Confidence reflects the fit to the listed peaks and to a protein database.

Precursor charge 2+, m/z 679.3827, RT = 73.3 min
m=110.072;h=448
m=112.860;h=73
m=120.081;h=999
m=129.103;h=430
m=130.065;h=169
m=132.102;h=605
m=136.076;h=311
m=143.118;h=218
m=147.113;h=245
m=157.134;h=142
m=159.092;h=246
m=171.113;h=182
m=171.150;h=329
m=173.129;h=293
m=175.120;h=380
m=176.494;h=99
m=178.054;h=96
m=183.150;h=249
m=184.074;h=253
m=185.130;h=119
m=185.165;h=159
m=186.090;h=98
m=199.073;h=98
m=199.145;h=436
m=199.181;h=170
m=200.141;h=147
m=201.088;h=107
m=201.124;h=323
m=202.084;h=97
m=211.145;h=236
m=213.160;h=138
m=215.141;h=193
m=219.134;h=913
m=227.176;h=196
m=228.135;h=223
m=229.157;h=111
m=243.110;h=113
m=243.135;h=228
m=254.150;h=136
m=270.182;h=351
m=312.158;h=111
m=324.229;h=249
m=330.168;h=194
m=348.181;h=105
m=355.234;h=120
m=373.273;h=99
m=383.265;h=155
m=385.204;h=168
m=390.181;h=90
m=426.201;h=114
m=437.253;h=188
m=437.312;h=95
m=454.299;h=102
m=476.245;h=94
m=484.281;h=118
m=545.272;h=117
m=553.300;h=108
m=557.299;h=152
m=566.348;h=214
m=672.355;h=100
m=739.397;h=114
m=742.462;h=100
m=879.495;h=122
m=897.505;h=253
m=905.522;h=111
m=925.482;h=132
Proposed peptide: VVALAESLGGIESL
Confidence: 99%
Formula: C60H104N14O21
Mass error: +0.6 ppm
Backbone bonds with an ion: 8 of 13
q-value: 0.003
Source protein: Cystathionase (Cystathionine gamma-lyase), like isoform X1 (cthl, A0AC58JR39)
Location: 337-350
Organism: Danio rerio
Cleavage: one end was not made by the enzyme
Residues the ladder does not order: E6-G10
Fragment annotation: y2 = 219.13; y1 = 132.10; b2 = 199.15; b3 = 270.18; a2 = 171.15; y2-H2O = 201.12; b10 = 897.51; LGG internal = 228.14; y3-H2O = 330.17; b4 = 383.27; y6-H2O = 557.30; b10-H2O = 879.50; VALA internal = 355.23; y3 = 348.18; b5 = 454.30

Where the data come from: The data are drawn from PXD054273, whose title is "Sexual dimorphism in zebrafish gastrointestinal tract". The specimen is from Danio rerio. Proteolytic enzyme: trypsin. These are HCD spectra acquired on Q Exactive HF.